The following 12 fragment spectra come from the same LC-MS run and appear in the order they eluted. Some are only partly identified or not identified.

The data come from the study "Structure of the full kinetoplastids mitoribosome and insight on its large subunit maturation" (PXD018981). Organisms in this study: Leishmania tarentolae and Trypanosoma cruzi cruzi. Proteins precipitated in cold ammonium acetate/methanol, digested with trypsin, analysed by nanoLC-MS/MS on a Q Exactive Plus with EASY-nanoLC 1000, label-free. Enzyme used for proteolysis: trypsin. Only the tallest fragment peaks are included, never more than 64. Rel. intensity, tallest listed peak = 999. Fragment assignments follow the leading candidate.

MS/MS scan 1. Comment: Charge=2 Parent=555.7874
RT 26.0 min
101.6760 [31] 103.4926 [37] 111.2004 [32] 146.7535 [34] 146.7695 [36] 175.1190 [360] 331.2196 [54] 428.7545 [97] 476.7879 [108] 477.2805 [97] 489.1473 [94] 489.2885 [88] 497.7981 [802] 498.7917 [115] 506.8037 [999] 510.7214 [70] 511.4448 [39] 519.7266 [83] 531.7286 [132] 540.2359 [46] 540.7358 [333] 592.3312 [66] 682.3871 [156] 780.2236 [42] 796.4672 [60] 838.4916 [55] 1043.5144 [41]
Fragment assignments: no ion series assigned
Match: no reliable match

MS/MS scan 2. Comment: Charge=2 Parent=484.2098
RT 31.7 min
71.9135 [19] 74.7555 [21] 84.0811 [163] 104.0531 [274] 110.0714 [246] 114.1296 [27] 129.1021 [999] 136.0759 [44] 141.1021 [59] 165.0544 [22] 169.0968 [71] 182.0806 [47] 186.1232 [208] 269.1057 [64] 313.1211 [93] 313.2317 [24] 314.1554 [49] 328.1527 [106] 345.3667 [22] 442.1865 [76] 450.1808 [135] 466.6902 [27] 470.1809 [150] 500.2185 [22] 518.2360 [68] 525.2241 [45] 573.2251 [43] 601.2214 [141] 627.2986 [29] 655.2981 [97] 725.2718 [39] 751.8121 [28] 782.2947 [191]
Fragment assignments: no ion series assigned
Match: no confident match

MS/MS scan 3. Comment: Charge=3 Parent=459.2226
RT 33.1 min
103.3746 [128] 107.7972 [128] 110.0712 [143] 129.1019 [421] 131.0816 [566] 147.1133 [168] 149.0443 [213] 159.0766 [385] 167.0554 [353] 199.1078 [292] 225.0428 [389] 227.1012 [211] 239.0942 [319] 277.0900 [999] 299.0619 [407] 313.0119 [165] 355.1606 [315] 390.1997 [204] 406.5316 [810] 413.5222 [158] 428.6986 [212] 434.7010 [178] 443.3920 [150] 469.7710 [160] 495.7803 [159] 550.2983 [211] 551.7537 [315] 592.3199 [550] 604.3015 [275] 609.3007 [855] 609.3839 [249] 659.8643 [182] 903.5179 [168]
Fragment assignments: 147.1133 y(1), 390.1997 y(3), 604.3015 y(5), 609.3007 y(10)++, 406.5316 y(10)+++, 159.0766 b(2), 129.1019 y(1)-H2O, 131.0816 a(2), 355.1606 PEQ internal
Match: ASPEQMKDVNEK (0.75)

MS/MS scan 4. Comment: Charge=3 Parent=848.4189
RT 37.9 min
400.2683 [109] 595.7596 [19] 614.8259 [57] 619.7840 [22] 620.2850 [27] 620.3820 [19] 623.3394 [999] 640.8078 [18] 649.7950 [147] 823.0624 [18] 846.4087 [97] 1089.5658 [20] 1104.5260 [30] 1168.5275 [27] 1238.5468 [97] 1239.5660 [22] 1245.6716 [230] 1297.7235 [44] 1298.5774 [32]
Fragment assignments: no ion series assigned
Match: none found

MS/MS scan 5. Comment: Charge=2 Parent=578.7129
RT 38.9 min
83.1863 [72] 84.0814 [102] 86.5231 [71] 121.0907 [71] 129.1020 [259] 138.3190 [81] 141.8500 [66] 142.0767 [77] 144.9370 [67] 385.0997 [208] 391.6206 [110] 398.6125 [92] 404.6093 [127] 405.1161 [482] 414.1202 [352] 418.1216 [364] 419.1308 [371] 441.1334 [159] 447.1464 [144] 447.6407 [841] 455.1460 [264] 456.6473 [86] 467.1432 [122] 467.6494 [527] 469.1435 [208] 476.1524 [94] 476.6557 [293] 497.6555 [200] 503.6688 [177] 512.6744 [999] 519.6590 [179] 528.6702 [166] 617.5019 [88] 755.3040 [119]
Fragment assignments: no ion series assigned
Match: no confident match

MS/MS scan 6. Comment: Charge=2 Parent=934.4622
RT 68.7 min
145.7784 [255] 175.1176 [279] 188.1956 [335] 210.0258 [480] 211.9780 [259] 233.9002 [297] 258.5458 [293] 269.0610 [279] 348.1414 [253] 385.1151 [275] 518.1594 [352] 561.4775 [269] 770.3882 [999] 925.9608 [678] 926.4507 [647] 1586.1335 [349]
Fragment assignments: no ion series assigned
Match: none found

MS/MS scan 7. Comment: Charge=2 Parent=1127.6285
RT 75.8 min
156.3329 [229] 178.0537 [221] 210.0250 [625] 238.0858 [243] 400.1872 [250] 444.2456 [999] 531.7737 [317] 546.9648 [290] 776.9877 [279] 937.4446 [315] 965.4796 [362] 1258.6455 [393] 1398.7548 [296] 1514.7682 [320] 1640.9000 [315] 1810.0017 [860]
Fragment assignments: no ion series assigned
Match: no confident match

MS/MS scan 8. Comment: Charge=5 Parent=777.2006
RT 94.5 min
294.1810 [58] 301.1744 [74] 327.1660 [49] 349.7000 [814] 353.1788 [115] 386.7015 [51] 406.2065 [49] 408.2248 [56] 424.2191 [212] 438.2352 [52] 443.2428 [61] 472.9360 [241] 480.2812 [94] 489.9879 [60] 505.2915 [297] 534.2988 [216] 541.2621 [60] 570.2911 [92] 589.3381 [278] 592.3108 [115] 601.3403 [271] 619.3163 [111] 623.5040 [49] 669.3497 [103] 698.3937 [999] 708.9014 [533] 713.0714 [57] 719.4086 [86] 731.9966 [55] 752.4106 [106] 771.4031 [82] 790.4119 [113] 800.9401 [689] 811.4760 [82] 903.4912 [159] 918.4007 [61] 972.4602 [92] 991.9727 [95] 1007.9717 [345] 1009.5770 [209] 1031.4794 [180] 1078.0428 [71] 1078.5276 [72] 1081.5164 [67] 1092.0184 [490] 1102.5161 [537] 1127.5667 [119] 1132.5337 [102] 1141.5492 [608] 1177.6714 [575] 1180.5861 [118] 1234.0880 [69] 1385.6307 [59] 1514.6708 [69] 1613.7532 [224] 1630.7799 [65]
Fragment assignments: no ion series assigned
Match: no peptide assigned

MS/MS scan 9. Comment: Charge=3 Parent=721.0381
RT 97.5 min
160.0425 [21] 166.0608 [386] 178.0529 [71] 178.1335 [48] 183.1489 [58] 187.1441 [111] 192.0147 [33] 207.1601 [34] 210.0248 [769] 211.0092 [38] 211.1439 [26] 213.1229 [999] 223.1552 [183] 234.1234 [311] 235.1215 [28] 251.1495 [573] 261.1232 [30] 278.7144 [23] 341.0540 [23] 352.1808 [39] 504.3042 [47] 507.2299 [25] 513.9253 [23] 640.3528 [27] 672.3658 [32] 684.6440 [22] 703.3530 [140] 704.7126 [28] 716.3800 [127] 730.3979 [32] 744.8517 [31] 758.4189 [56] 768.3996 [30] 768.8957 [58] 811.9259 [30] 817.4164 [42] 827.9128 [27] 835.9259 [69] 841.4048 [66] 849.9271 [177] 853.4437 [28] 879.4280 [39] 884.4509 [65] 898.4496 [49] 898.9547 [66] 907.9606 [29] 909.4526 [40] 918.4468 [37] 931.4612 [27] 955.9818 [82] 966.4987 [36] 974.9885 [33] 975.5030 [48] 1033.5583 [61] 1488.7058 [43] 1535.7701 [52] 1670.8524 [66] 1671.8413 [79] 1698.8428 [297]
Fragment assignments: 213.1229 y(2), 507.2299 y(4), 955.9818 y(16)++, 251.1495 b(2), 974.9885 b(16)++, 898.4496 y(15)-H2O++, 884.4509 b(15)-H2O++, 223.1552 a(2), 504.3042 PLHR internal, 716.3800 PLHRPD internal, 898.9547 y(15)-H2O++ 13C
Match: IHPLHRPDGFLKENMYPP (0.55)

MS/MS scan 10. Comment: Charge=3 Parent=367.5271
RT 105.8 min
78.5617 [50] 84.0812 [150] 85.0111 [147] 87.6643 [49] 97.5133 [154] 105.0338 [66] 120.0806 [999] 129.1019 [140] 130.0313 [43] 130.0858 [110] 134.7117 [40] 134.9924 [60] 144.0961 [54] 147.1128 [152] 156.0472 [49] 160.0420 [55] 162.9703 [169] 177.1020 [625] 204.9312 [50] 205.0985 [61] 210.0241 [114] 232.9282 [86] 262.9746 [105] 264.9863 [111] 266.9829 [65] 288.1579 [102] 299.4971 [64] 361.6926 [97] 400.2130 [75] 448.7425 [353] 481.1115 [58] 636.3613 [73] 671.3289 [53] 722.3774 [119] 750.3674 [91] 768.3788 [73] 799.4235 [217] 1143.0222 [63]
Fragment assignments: 147.1128 y(1), 636.3613 y(4), 799.4235 y(5), 400.2130 y(5)++, 448.7425 y(6)++, 299.4971 y(6)+++, 205.0985 b(2), 129.1019 y(1)-H2O, 130.0858 y(1)-NH3, 177.1020 a(2), 750.3674 PYRWF internal, 84.0812 immonium K-NH3, 120.0806 immonium F
Match: GFPYRWFK (0.80)

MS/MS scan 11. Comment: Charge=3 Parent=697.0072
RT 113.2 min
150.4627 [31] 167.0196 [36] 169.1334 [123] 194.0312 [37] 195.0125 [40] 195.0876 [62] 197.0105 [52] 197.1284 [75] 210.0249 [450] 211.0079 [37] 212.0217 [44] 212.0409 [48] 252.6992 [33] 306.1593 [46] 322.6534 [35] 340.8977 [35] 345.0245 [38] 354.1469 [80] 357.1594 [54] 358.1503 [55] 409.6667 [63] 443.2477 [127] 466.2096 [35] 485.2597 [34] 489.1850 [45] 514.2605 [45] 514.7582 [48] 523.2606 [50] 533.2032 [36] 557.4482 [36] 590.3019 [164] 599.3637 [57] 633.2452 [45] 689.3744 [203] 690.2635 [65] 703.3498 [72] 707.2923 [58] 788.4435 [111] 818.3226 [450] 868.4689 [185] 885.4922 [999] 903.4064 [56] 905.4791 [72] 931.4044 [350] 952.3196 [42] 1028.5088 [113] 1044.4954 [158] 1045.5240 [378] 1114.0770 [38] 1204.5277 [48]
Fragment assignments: no ion series assigned
Match: unassigned

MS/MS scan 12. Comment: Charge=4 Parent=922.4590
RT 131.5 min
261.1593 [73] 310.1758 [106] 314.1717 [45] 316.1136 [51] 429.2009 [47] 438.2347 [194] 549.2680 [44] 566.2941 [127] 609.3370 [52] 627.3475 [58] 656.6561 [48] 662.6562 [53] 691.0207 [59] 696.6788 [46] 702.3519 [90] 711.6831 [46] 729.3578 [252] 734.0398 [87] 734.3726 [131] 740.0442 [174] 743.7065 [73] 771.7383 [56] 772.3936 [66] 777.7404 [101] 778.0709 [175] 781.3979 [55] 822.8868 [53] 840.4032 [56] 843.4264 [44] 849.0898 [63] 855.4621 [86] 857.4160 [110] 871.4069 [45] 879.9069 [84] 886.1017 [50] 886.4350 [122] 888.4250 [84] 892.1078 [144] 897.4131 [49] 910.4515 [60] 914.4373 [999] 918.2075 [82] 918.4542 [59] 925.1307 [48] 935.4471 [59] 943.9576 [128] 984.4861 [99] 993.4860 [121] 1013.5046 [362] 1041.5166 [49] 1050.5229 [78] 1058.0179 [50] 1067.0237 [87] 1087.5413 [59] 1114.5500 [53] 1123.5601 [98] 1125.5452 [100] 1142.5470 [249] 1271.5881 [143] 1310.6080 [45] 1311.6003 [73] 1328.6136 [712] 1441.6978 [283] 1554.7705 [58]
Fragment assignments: no ion series assigned
Match: unidentified